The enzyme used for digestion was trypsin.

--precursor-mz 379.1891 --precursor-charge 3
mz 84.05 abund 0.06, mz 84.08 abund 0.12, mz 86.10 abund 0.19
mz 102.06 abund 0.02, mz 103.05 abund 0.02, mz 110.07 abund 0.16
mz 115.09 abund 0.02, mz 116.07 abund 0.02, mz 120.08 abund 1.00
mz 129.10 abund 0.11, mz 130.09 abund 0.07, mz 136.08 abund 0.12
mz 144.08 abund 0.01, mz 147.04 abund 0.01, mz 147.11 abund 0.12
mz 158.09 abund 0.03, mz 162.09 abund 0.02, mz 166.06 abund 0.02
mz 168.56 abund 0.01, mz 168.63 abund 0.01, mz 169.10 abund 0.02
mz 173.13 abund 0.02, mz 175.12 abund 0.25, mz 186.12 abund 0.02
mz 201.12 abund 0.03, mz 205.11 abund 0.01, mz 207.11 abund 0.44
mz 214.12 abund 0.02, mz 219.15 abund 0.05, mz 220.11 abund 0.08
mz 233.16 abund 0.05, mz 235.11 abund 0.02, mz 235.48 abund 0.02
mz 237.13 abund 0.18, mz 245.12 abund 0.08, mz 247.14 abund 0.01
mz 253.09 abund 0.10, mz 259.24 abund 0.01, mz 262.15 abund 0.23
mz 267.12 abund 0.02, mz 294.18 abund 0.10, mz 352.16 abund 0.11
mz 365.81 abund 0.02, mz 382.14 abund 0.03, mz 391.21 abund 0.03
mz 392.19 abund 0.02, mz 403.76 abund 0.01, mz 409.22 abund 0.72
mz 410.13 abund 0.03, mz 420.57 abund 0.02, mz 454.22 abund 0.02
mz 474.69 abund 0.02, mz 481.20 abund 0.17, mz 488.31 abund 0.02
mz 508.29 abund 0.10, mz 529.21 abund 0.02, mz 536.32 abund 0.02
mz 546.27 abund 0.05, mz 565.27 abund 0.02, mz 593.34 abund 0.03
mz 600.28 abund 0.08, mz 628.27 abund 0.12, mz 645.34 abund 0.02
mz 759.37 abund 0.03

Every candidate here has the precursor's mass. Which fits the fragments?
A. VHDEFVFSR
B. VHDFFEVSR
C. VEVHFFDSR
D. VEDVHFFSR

Candidate A: VHDEFVFSR.

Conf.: 0.99
Ions assigned:
ion	m/z
imm. E-H2O	84.05
imm. E	102.06
imm. H	110.07
imm. F	120.08
y1-NH3	158.09
y1	175.12
y3++	205.11
FS-CO internal	207.11
FV-CO internal	219.15
FS internal	235.11
b2	237.13
y2-NH3	245.12
FV internal	247.14
HD internal	253.09
y2	262.15
b3	352.16
HDE internal	382.14
y3-H2O	391.21
y3-NH3	392.19
y3	409.22
b4	481.20
y4	508.29
HDEF internal	529.21
a5	600.28
b5	628.27